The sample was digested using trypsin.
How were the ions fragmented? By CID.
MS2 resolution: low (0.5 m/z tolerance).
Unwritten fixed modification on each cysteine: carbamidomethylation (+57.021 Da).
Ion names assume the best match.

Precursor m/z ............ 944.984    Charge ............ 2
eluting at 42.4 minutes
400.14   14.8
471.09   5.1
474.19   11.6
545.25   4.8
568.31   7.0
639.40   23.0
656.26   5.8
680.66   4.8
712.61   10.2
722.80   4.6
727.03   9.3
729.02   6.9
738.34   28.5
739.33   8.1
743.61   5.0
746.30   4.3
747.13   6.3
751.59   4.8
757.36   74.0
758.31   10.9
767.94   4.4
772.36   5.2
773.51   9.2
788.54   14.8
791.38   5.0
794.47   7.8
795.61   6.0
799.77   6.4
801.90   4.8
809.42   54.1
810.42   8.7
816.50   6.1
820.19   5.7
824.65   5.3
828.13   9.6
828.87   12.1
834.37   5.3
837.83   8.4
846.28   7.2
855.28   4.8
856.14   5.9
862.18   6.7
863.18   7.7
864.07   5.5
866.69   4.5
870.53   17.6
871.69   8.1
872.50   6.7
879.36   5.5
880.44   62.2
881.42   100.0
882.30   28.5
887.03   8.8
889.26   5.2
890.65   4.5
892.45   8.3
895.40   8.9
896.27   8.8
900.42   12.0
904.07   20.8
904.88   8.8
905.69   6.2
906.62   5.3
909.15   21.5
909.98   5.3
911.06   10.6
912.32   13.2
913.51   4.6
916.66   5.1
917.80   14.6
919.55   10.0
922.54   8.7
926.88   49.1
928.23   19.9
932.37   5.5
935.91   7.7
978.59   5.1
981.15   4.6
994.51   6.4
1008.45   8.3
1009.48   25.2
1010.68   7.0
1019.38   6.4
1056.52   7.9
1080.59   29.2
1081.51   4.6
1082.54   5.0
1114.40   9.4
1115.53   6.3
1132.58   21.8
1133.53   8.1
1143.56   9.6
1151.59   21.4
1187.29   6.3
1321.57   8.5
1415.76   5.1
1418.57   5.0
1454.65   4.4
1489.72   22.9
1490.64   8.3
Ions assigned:
* 400.14 = y4
* 568.31 = b6
* 639.40 = b7 or y7-NH3
* 656.26 = y7
* 738.34 = b8
* 739.33 = b8 13C
* 767.94 = y17^2
* 791.38 = b9-H2O
* 809.42 = b9
* 810.42 = b9 13C
* 816.50 = y18^2
* 880.44 = b10
* 881.42 = y9
* 882.30 = y9 13C
* 1008.45 = b11
* 1009.48 = y10
* 1080.59 = y11
* 1081.51 = y11 13C
* 1151.59 = y12
* 1321.57 = y14
* 1489.72 = b16
* 1490.64 = b16 13C
Possible identities: {"[Acetyl]-SQPAAAAVAAQPQGQAPAGR": "99%"}
PTMs: acetylation on the N-terminus; Monoisotopic mass: 1887.9551 Da; Explained intensity: 40%; Backbone bonds with an ion: 9 of 19; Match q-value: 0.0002; Precursor neutral mass: 1887.953 Da; Residues whose order the peaks leave open: S1-Q2, A7-V8, P12-Q13, G14-A16, P17-R20